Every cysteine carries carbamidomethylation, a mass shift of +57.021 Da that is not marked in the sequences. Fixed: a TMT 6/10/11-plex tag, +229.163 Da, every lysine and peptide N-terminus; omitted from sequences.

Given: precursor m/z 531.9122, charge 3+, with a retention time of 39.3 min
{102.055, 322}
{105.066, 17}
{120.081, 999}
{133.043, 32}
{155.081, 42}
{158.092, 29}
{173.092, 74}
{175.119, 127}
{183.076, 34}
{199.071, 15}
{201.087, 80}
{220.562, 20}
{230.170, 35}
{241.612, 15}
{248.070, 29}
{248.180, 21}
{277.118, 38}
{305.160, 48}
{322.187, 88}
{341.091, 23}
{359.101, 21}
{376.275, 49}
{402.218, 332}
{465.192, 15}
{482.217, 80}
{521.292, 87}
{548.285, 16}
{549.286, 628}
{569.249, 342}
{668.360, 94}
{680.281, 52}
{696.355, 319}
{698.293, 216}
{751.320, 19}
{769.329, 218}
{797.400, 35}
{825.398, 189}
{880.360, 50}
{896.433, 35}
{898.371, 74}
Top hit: GDFFEAESCFR
How sure: high
Modifications: only the fixed ones
Formula: C68[13C]4H101N16[15N]O22S
Calculated mass: 1592.7132 Da
Backbone bonds with an ion: 9 of 10
From protein: Tetratricopeptide repeat protein (DQK91_19610, A0A6P1ZFD9)
Residues: 40-50
Order not fixed by the main ion series: G1-D2
Fragment assignments: 102.055 is E immonium, 120.081 is F immonium, 133.043 is C(cam) immonium, 158.092 is y1-NH3, 173.092 is internal EA-CO, 175.119 is y1, 183.076 is internal EA-H2O, 201.087 is internal EA, 230.170 is intact tag, 241.612 is y3(2+), 248.070 is internal SC, 277.118 is internal FE, 305.160 is y2-NH3, 322.187 is y2, 402.218 is b2, 465.192 is y3-NH3, 482.217 is y3, 521.292 is a3, 549.286 is b3, 569.249 is y4, 668.360 is a4, 680.281 is y5-H2O, 696.355 is b4, 698.293 is y5, 751.320 is y6-H2O, 769.329 is y6, 797.400 is a5, 825.398 is b5, 880.360 is y7-H2O, 896.433 is b6, 898.371 is y7

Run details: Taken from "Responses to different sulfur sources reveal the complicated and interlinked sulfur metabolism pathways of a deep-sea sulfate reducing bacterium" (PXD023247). The sample was obtained from Oceanidesulfovibrio marinus. Recorded for this sample: run type: fraction series; strain: CS1; material: cells. Digested with trypsin. Fragmentation: HCD; instrument: Q Exactive Plus.